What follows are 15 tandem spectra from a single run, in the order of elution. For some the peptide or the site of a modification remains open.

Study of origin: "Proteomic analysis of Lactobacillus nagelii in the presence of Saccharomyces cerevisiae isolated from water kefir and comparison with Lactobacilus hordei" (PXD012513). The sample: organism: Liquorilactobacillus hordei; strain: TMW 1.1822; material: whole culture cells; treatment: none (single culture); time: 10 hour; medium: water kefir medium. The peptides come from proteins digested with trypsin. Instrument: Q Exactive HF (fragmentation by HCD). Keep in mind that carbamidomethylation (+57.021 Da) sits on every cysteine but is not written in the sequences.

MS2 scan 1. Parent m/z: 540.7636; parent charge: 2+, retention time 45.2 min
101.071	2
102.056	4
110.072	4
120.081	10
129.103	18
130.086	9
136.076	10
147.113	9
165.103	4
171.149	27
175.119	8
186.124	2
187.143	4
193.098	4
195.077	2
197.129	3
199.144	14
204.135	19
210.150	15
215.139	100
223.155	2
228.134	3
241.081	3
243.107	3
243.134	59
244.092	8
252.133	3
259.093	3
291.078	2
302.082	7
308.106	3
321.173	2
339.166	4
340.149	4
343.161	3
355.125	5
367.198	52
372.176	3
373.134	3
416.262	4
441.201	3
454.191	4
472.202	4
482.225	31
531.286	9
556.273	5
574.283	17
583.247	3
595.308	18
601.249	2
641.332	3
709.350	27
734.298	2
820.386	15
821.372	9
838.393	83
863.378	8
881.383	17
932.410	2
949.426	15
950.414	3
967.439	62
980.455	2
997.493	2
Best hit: IEENLDYGK - 99%
Precursor mass error: -0.8 ppm
Ions assigned:
101.071	2	none
102.056	4	E immonium
110.072	4	none
120.081	10	none
129.103	18	y1-H2O+
130.086	9	y1-NH3+
136.076	10	Y immonium
147.113	9	y1+
165.103	4	none
171.149	27	none
175.119	8	none
186.124	2	y2-H2O+
187.143	4	none
193.098	4	none
195.077	2	none
197.129	3	none
199.144	14	none
204.135	19	y2+
210.150	15	none
215.139	100	a2+
223.155	2	none
228.134	3	internal-NL
241.081	3	internal-EE-H2O
243.107	3	none
243.134	59	b2+
244.092	8	internal-EN
252.133	3	none
259.093	3	internal-EE
291.078	2	none
302.082	7	none
308.106	3	none
321.173	2	none
339.166	4	none
340.149	4	none
343.161	3	internal-NLD
355.125	5	internal-EEN-H2O
367.198	52	y3+
372.176	3	b3+
373.134	3	internal-EEN
416.262	4	none
441.201	3	none
454.191	4	none
472.202	4	internal-ENLD
482.225	31	y4+
531.286	9	none
556.273	5	none
574.283	17	none
583.247	3	none
595.308	18	y5+
601.249	2	none
641.332	3	none
709.350	27	y6+
734.298	2	none
820.386	15	y7-H2O+
821.372	9	y7-NH3+
838.393	83	y7+
863.378	8	none
881.383	17	none
932.410	2	none
949.426	15	y8-H2O+
950.414	3	y8-NH3+
967.439	62	y8+
980.455	2	none
997.493	2	none

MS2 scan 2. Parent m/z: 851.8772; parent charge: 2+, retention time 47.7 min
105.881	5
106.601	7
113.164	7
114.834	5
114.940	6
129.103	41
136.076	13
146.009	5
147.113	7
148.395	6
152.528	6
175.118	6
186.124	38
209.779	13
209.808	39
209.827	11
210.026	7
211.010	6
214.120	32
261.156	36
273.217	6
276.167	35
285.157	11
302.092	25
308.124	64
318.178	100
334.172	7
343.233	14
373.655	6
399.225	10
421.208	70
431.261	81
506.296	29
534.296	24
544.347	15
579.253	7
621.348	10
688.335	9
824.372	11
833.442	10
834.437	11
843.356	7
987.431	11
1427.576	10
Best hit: KCIENAYGDNFDTR - 60%
Ions assigned:
105.881	5	none
106.601	7	none
113.164	7	none
114.834	5	none
114.940	6	none
129.103	41	none
136.076	13	Y immonium
146.009	5	none
147.113	7	none
148.395	6	none
152.528	6	none
175.118	6	y1+
186.124	38	none
209.779	13	none
209.808	39	none
209.827	11	none
210.026	7	none
211.010	6	none
214.120	32	none
261.156	36	none
273.217	6	none
276.167	35	y2+
285.157	11	none
302.092	25	none
308.124	64	none
318.178	100	none
334.172	7	none
343.233	14	none
373.655	6	none
399.225	10	none
421.208	70	none
431.261	81	none
506.296	29	none
534.296	24	none
544.347	15	none
579.253	7	none
621.348	10	none
688.335	9	none
824.372	11	none
833.442	10	none
834.437	11	none
843.356	7	p-NH3++
987.431	11	y8+
1427.576	10	b12+

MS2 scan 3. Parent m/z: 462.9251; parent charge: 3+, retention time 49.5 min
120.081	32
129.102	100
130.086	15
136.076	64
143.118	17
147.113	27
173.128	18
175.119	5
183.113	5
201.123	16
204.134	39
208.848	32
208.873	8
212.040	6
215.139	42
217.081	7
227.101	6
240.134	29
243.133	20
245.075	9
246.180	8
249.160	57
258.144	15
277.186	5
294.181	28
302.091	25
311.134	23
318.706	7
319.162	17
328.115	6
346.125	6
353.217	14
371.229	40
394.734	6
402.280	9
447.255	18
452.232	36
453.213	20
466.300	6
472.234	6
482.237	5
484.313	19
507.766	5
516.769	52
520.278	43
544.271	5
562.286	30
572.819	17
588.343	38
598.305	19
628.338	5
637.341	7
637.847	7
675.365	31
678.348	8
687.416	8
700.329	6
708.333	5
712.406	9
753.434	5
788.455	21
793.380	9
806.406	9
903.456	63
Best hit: IEKLPMIDKDGK - 99%
Precursor mass error: -3.9 ppm
Ions assigned:
120.081	32	none
129.102	100	y1-H2O+
130.086	15	y1-NH3+
136.076	64	none
143.118	17	none
147.113	27	y1+
173.128	18	none
175.119	5	none
183.113	5	none
201.123	16	none
204.134	39	y2+
208.848	32	none
208.873	8	none
212.040	6	none
215.139	42	a2+
217.081	7	none
227.101	6	none
240.134	29	none
243.133	20	b2+
245.075	9	none
246.180	8	none
249.160	57	none
258.144	15	none
277.186	5	none
294.181	28	none
302.091	25	none
311.134	23	none
318.706	7	none
319.162	17	y3+
328.115	6	none
346.125	6	none
353.217	14	b3-H2O+
371.229	40	b3+
394.734	6	none
402.280	9	none
447.255	18	y4+
452.232	36	y8++
453.213	20	none
466.300	6	b4-H2O+
472.234	6	none
482.237	5	none
484.313	19	b4+
507.766	5	none
516.769	52	none
520.278	43	none
544.271	5	y5-H2O+
562.286	30	y5+
572.819	17	y10++
588.343	38	none
598.305	19	none
628.338	5	y11-H2O++
637.341	7	y11++
637.847	7	y11++ isotope
675.365	31	y6+
678.348	8	none
687.416	8	none
700.329	6	internal-PMIDKD
708.333	5	none
712.406	9	b6+
753.434	5	none
788.455	21	none
793.380	9	none
806.406	9	y7+
903.456	63	y8+

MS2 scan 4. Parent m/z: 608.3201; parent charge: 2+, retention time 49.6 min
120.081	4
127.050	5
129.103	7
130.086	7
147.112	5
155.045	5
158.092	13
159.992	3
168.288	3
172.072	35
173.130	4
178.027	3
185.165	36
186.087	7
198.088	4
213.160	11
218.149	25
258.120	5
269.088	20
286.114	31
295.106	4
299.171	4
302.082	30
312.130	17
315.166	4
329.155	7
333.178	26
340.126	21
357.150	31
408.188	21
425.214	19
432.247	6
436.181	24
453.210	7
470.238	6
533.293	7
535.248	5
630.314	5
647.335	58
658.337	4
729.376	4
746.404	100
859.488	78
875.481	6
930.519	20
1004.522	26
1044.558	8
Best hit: GNNALVNTVDAK - 99%
Precursor mass error: +0.1 ppm
Ions assigned:
120.081	4	none
127.050	5	none
129.103	7	y1-H2O+
130.086	7	y1-NH3+
147.112	5	y1+
155.045	5	b2-NH3+
158.092	13	internal-NA-CO
159.992	3	none
168.288	3	none
172.072	35	b2+
173.130	4	none
178.027	3	none
185.165	36	internal-LV-CO
186.087	7	internal-NA
198.088	4	none
213.160	11	internal-LV
218.149	25	y2+
258.120	5	a3+
269.088	20	b3-NH3+
286.114	31	b3+
295.106	4	none
299.171	4	internal-NAL
302.082	30	none
312.130	17	none
315.166	4	y3-H2O+
329.155	7	a4+
333.178	26	y3+
340.126	21	b4-NH3+
357.150	31	b4+
408.188	21	none
425.214	19	none
432.247	6	y4+
436.181	24	none
453.210	7	b5-NH3+
470.238	6	b5+
533.293	7	y5+
535.248	5	none
630.314	5	y6-NH3+
647.335	58	y6+
658.337	4	none
729.376	4	y7-NH3+
746.404	100	y7+
859.488	78	y8+
875.481	6	none
930.519	20	y9+
1004.522	26	none
1044.558	8	y10+

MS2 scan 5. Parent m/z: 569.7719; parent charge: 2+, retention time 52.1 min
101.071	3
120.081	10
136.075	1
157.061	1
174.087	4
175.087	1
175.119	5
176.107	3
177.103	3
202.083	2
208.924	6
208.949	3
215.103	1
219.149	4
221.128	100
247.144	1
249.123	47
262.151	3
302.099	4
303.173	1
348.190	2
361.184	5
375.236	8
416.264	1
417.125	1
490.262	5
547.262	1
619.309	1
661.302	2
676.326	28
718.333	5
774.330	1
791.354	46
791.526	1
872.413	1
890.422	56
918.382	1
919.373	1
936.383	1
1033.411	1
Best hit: TFVDGEDISR - 99%
Precursor mass error: -0.9 ppm
Ions assigned:
101.071	3	none
120.081	10	F immonium
136.075	1	none
157.061	1	none
174.087	4	none
175.087	1	none
175.119	5	y1+
176.107	3	none
177.103	3	none
202.083	2	none
208.924	6	none
208.949	3	none
215.103	1	internal-VD
219.149	4	internal-FV-CO
221.128	100	a2+
247.144	1	internal-FV
249.123	47	b2+
262.151	3	y2+
302.099	4	internal-DGE
303.173	1	none
348.190	2	b3+
361.184	5	none
375.236	8	y3+
416.264	1	none
417.125	1	internal-DGED
490.262	5	y4+
547.262	1	none
619.309	1	y5+
661.302	2	none
676.326	28	y6+
718.333	5	none
774.330	1	y7-NH3+
791.354	46	y7+
791.526	1	none
872.413	1	y8-H2O+
890.422	56	y8+
918.382	1	none
919.373	1	none
936.383	1	none
1033.411	1	none

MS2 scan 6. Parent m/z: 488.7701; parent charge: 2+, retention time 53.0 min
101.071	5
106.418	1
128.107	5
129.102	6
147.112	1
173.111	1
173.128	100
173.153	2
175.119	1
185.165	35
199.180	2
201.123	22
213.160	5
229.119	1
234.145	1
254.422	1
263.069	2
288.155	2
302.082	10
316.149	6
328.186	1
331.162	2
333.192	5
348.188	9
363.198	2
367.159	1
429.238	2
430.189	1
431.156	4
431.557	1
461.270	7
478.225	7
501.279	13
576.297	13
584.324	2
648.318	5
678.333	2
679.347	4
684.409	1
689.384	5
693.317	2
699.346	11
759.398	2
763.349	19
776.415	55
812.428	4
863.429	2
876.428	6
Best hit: TVSIDLNSK - 99%
Precursor mass error: +2.0 ppm
Ions assigned:
101.071	5	none
106.418	1	none
128.107	5	none
129.102	6	y1-H2O+
147.112	1	y1+
173.111	1	none
173.128	100	a2+
173.153	2	none
175.119	1	none
185.165	35	none
199.180	2	none
201.123	22	b2+
213.160	5	none
229.119	1	internal-ID
234.145	1	y2+
254.422	1	none
263.069	2	none
288.155	2	b3+
302.082	10	none
316.149	6	internal-SID
328.186	1	none
331.162	2	y3-NH3+
333.192	5	none
348.188	9	y3+
363.198	2	none
367.159	1	none
429.238	2	y8-H2O++
430.189	1	none
431.156	4	none
431.557	1	none
461.270	7	y4+
478.225	7	none
501.279	13	none
576.297	13	y5+
584.324	2	none
648.318	5	none
678.333	2	none
679.347	4	none
684.409	1	none
689.384	5	y6+
693.317	2	none
699.346	11	none
759.398	2	y7-NH3+
763.349	19	none
776.415	55	y7+
812.428	4	none
863.429	2	none
876.428	6	none
Probably mixed in: VIDM[+15.9949]PAWK/2 at m/z 488.25, with 213.160 is b2+; 328.186 is b3+; 333.192 is y2+; 501.279 is y4+; 648.318 is y5+; 763.349 is y6+; 876.428 is y7+

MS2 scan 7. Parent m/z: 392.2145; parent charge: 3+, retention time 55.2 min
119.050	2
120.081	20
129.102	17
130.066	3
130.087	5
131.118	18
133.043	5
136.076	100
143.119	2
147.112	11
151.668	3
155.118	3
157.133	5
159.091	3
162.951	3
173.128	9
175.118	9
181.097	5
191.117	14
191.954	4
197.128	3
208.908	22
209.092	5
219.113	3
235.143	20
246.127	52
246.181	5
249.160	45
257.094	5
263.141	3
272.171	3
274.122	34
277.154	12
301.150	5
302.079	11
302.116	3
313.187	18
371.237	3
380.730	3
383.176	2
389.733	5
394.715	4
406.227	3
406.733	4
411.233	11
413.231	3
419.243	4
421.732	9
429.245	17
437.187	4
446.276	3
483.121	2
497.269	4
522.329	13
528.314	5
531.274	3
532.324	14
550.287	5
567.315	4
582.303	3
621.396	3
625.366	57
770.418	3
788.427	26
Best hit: AAMLYGPPGIGK - 85%
Precursor mass error: +0.0 ppm
Ions assigned:
119.050	2	none
120.081	20	none
129.102	17	y1-H2O+
130.066	3	none
130.087	5	y1-NH3+
131.118	18	none
133.043	5	none
136.076	100	Y immonium
143.119	2	none
147.112	11	y1+
151.668	3	none
155.118	3	none
157.133	5	none
159.091	3	none
162.951	3	none
173.128	9	none
175.118	9	none
181.097	5	none
191.117	14	none
191.954	4	none
197.128	3	none
208.908	22	none
209.092	5	none
219.113	3	none
235.143	20	none
246.127	52	a3+
246.181	5	none
249.160	45	internal-LY-CO
257.094	5	none
263.141	3	none
272.171	3	none
274.122	34	b3+
277.154	12	internal-LY
301.150	5	none
302.079	11	none
302.116	3	none
313.187	18	y7++
371.237	3	none
380.730	3	none
383.176	2	none
389.733	5	none
394.715	4	y8++
406.227	3	none
406.733	4	none
411.233	11	none
413.231	3	none
419.243	4	none
421.732	9	none
429.245	17	none
437.187	4	none
446.276	3	none
483.121	2	none
497.269	4	none
522.329	13	none
528.314	5	none
531.274	3	none
532.324	14	none
550.287	5	none
567.315	4	none
582.303	3	none
621.396	3	none
625.366	57	y7+
770.418	3	none
788.427	26	y8+

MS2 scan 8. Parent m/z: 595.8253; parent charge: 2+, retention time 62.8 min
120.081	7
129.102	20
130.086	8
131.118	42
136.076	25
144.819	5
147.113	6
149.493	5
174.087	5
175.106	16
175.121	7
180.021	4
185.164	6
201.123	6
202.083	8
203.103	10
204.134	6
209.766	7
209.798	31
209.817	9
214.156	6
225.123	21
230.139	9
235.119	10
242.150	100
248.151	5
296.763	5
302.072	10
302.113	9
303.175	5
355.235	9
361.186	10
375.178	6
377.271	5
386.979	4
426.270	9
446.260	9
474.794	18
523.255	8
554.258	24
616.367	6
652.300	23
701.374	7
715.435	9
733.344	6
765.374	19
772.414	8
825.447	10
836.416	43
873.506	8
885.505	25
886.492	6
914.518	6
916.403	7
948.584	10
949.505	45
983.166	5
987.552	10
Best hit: LQIAIETM[+15.9949]AGK - 99%
Precursor mass error: -1.4 ppm
Ions assigned:
120.081	7	none
129.102	20	y1-H2O+
130.086	8	y1-NH3+
131.118	42	none
136.076	25	none
144.819	5	none
147.113	6	y1+
149.493	5	none
174.087	5	none
175.106	16	none
175.121	7	none
180.021	4	none
185.164	6	none
201.123	6	none
202.083	8	none
203.103	10	none
204.134	6	y2+
209.766	7	none
209.798	31	none
209.817	9	none
214.156	6	a2+
225.123	21	b2-NH3+
230.139	9	none
235.119	10	none
242.150	100	b2+
248.151	5	none
296.763	5	none
302.072	10	none
302.113	9	none
303.175	5	none
355.235	9	b3+
361.186	10	none
375.178	6	none
377.271	5	none
386.979	4	none
426.270	9	b4+
446.260	9	none
474.794	18	none
523.255	8	y5+
554.258	24	none
616.367	6	none
652.300	23	y6+
701.374	7	none
715.435	9	none
733.344	6	none
765.374	19	y7+
772.414	8	none
825.447	10	none
836.416	43	y8+
873.506	8	none
885.505	25	y9-CH4SO+
886.492	6	none
914.518	6	none
916.403	7	none
948.584	10	none
949.505	45	y9+
983.166	5	none
987.552	10	none

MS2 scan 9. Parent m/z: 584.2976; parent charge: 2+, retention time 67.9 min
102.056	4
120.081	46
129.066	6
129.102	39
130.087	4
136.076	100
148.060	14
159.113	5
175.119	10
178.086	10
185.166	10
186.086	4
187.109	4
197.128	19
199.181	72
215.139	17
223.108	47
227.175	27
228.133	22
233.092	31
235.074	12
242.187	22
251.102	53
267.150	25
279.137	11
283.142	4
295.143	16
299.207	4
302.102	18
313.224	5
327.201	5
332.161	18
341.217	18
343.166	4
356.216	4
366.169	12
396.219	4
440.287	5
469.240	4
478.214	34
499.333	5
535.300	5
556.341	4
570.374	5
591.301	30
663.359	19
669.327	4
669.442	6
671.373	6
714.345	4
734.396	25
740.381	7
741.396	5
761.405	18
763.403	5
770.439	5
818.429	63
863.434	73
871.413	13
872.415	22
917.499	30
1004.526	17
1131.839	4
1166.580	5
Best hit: YSVGGILKSDE - 99%
Precursor mass error: -1.1 ppm
Ions assigned:
102.056	4	E immonium
120.081	46	none
129.066	6	none
129.102	39	none
130.087	4	none
136.076	100	Y immonium
148.060	14	y1+
159.113	5	none
175.119	10	none
178.086	10	none
185.166	10	none
186.086	4	none
187.109	4	none
197.128	19	none
199.181	72	none
215.139	17	none
223.108	47	a2+
227.175	27	none
228.133	22	internal-GGI
233.092	31	b2-H2O+
235.074	12	none
242.187	22	none
251.102	53	b2+
267.150	25	none
279.137	11	none
283.142	4	none
295.143	16	none
299.207	4	none
302.102	18	none
313.224	5	none
327.201	5	internal-VGGI
332.161	18	b3-H2O+
341.217	18	internal-GGIL
343.166	4	none
356.216	4	none
366.169	12	none
396.219	4	none
440.287	5	none
469.240	4	none
478.214	34	y4+
499.333	5	none
535.300	5	none
556.341	4	none
570.374	5	none
591.301	30	y5+
663.359	19	none
669.327	4	none
669.442	6	none
671.373	6	none
714.345	4	none
734.396	25	none
740.381	7	none
741.396	5	none
761.405	18	y7+
763.403	5	none
770.439	5	none
818.429	63	y8+
863.434	73	none
871.413	13	none
872.415	22	none
917.499	30	y9+
1004.526	17	y10+
1131.839	4	none
1166.580	5	none

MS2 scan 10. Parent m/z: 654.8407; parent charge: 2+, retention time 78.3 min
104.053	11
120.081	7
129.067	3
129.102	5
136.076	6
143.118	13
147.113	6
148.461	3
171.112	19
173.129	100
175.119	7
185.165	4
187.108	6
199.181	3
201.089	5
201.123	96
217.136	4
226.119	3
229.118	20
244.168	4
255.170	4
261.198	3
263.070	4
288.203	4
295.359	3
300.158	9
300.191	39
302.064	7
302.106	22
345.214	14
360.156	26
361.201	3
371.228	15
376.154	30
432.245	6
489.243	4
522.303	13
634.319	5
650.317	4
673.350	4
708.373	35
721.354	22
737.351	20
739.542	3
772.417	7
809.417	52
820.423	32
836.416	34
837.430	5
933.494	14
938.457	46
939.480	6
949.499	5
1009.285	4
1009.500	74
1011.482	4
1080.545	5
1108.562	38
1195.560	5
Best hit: SIVAETGESFLR - 99%
Precursor mass error: -4.0 ppm
Ions assigned:
104.053	11	none
120.081	7	F immonium
129.067	3	none
129.102	5	none
136.076	6	none
143.118	13	internal-VA-CO
147.113	6	none
148.461	3	none
171.112	19	internal-VA
173.129	100	a2+
175.119	7	y1+
185.165	4	none
187.108	6	none
199.181	3	none
201.089	5	none
201.123	96	b2+
217.136	4	none
226.119	3	none
229.118	20	none
244.168	4	none
255.170	4	none
261.198	3	none
263.070	4	none
288.203	4	y2+
295.359	3	none
300.158	9	internal-VAE
300.191	39	b3+
302.064	7	none
302.106	22	none
345.214	14	none
360.156	26	none
361.201	3	none
371.228	15	b4+
376.154	30	none
432.245	6	none
489.243	4	none
522.303	13	y4+
634.319	5	y5-NH3+
650.317	4	none
673.350	4	none
708.373	35	y6+
721.354	22	none
737.351	20	none
739.542	3	none
772.417	7	none
809.417	52	y7+
820.423	32	none
836.416	34	none
837.430	5	none
933.494	14	none
938.457	46	y8+
939.480	6	none
949.499	5	none
1009.285	4	none
1009.500	74	y9+
1011.482	4	none
1080.545	5	none
1108.562	38	y10+
1195.560	5	none

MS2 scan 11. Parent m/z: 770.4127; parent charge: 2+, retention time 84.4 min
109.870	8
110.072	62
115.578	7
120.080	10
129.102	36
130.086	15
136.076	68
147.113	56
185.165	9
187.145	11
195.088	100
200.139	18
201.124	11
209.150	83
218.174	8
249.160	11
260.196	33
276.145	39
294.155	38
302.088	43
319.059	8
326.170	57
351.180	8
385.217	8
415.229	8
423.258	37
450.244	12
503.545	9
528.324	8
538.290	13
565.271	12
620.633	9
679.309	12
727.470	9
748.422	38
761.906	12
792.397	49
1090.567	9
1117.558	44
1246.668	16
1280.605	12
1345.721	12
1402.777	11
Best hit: HGVGVDNLPLDYIK - 99%
Precursor mass error: +1.0 ppm
Ions assigned:
109.870	8	none
110.072	62	H immonium
115.578	7	none
120.080	10	none
129.102	36	y1-H2O+
130.086	15	y1-NH3+
136.076	68	Y immonium
147.113	56	y1+
185.165	9	none
187.145	11	none
195.088	100	b2+
200.139	18	none
201.124	11	none
209.150	83	none
218.174	8	none
249.160	11	none
260.196	33	y2+
276.145	39	b3-H2O+
294.155	38	b3+
302.088	43	none
319.059	8	none
326.170	57	internal-PLD
351.180	8	b4+
385.217	8	none
415.229	8	none
423.258	37	y3+
450.244	12	b5+
503.545	9	none
528.324	8	none
538.290	13	y4+
565.271	12	b6+
620.633	9	none
679.309	12	b7+
727.470	9	none
748.422	38	y6+
761.906	12	p-NH3++
792.397	49	b8+
1090.567	9	y9+
1117.558	44	b11+
1246.668	16	y11+
1280.605	12	b12+
1345.721	12	y12+
1402.777	11	y13+

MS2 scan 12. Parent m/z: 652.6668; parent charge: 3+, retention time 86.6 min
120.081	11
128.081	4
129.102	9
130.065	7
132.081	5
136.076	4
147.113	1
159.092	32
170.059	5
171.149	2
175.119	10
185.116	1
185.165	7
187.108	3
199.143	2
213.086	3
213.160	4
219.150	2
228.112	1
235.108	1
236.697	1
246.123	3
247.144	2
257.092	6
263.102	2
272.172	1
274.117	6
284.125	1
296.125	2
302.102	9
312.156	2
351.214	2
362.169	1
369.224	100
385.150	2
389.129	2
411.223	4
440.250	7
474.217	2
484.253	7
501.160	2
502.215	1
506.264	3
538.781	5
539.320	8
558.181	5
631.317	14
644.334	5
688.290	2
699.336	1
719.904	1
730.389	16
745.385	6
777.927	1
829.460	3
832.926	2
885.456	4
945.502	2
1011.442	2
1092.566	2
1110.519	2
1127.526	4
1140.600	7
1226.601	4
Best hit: WSEDGIKPDVVVFDPPR - 99%
Precursor mass error: -0.2 ppm
Ions assigned:
120.081	11	F immonium
128.081	4	none
129.102	9	none
130.065	7	none
132.081	5	none
136.076	4	none
147.113	1	none
159.092	32	W immonium
170.059	5	none
171.149	2	internal-VV-CO
175.119	10	y1+
185.116	1	y3++
185.165	7	none
187.108	3	none
199.143	2	internal-VV
213.086	3	internal-PD
213.160	4	none
219.150	2	internal-VF-CO
228.112	1	none
235.108	1	internal-FD-CO
236.697	1	none
246.123	3	a2+
247.144	2	internal-VF
257.092	6	none
263.102	2	internal-FD
272.172	1	y2+
274.117	6	b2+
284.125	1	none
296.125	2	none
302.102	9	none
312.156	2	internal-PDV
351.214	2	y3-H2O+
362.169	1	internal-VFD
369.224	100	y3+
385.150	2	b3-H2O+
389.129	2	internal-SEDG
411.223	4	internal-PDVV
440.250	7	internal-KPDV
474.217	2	none
484.253	7	y4+
501.160	2	none
502.215	1	none
506.264	3	none
538.781	5	none
539.320	8	none
558.181	5	none
631.317	14	y5+
644.334	5	none
688.290	2	b6+
699.336	1	none
719.904	1	y13++
730.389	16	y6+
745.385	6	none
777.927	1	none
829.460	3	y7+
832.926	2	y15-H2O++
885.456	4	y16++
945.502	2	none
1011.442	2	b9-NH3+
1092.566	2	none
1110.519	2	b10-NH3+
1127.526	4	b10+
1140.600	7	y10+
1226.601	4	b11+

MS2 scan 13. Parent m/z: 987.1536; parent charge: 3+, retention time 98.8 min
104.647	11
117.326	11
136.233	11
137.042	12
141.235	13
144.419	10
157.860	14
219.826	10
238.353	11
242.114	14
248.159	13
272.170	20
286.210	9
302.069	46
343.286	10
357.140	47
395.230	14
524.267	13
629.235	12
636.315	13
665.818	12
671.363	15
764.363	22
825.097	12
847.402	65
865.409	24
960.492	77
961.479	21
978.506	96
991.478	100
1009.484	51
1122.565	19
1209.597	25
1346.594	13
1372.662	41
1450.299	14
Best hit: AAHDAGLQTIPGSDGPVYSLEEVQEFTK - 90%
Precursor mass error: +4.8 ppm
Ions assigned:
104.647	11	none
117.326	11	none
136.233	11	none
137.042	12	none
141.235	13	none
144.419	10	none
157.860	14	none
219.826	10	none
238.353	11	none
242.114	14	internal-PGS
248.159	13	y2+
272.170	20	none
286.210	9	none
302.069	46	none
343.286	10	none
357.140	47	internal-PGSD
395.230	14	y3+
524.267	13	y4+
629.235	12	none
636.315	13	b7+
665.818	12	none
671.363	15	none
764.363	22	b8+
825.097	12	none
847.402	65	b9-H2O+
865.409	24	b9+
960.492	77	b10-H2O+
961.479	21	b10-NH3+
978.506	96	b10+
991.478	100	y18++
1009.484	51	y8+
1122.565	19	y9+
1209.597	25	y10+
1346.594	13	none
1372.662	41	y11+
1450.299	14	none

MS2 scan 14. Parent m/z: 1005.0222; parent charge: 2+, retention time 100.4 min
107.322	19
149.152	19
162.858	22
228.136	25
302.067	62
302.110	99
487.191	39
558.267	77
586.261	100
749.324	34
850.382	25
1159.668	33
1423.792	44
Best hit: GYEHVYTPILANLDLYK - 90%
Precursor mass error: -0.4 ppm
Ions assigned:
107.322	19	none
149.152	19	none
162.858	22	none
228.136	25	internal-NL
302.067	62	none
302.110	99	none
487.191	39	b4+
558.267	77	a5+
586.261	100	b5+
749.324	34	b6+
850.382	25	b7+
1159.668	33	y10+
1423.792	44	y12+

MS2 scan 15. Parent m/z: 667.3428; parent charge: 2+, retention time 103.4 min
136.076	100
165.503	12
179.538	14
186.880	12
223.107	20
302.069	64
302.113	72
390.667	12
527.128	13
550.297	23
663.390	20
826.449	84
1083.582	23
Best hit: YSSGIYLDFLR - 90%
Precursor mass error: -0.3 ppm
Ions assigned:
136.076	100	Y immonium
165.503	12	none
179.538	14	none
186.880	12	none
223.107	20	a2+
302.069	64	none
302.113	72	none
390.667	12	none
527.128	13	none
550.297	23	y4+
663.390	20	y5+
826.449	84	y6+
1083.582	23	y9+